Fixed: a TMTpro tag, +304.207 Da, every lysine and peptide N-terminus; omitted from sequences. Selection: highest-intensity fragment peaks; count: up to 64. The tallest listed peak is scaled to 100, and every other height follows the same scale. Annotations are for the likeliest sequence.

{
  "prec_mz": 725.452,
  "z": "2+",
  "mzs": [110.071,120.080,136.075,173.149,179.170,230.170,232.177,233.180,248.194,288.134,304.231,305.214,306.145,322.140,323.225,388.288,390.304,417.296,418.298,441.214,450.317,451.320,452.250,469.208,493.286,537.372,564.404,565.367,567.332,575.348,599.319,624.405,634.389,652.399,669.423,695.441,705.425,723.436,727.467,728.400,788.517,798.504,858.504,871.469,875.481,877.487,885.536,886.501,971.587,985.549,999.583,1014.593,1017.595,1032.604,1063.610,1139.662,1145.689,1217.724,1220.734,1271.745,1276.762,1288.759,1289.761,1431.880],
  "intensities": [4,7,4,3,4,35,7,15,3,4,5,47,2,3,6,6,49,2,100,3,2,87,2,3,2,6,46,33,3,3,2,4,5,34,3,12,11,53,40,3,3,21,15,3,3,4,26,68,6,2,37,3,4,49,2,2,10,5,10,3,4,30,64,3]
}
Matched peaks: 451.320 = y_1 +K, 564.404 = y_2 +I, 727.467 = y_3 +Y, 798.504 = y_4 +A, 885.536 = y_5 +S, 1032.604 = y_6 +F, 418.298 = b_1 +I, 565.367 = b_2 +F, 652.399 = b_3 +S, 723.436 = b_4 +A, 886.501 = b_5 +Y, 999.583 = b_6 +I, 1014.593 = y_6-H2O, 634.389 = b_3-H2O, 705.425 = b_4-H2O, 390.304 = a_1, 537.372 = a_2, 624.405 = a_3, 695.441 = a_4, 858.504 = a_5, 971.587 = a_6, 288.134 = int(FSA-H2O), 306.145 = int(FSA), 322.140 = int(SAY), 469.208 = int(FSAY), 120.080 = imm F, 136.075 = imm Y, 305.214 = tag ion
Top candidate: IFSAYIK, 99%
Modified residues: only the fixed ones | Monoisotopic mass: 1448.8888 Da | Explained intensity: 74% | Bonds covered: 6 of 6 | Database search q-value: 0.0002 | Stretches of unproven order: none

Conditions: The origin of the sample is Mus musculus. The sample: strain: C57BL/6J; genotype: wild type; mixed in run: ages 6, 15, 24 and 30 months. The digestion used trypsin. Instrument used: Orbitrap Fusion Lumos.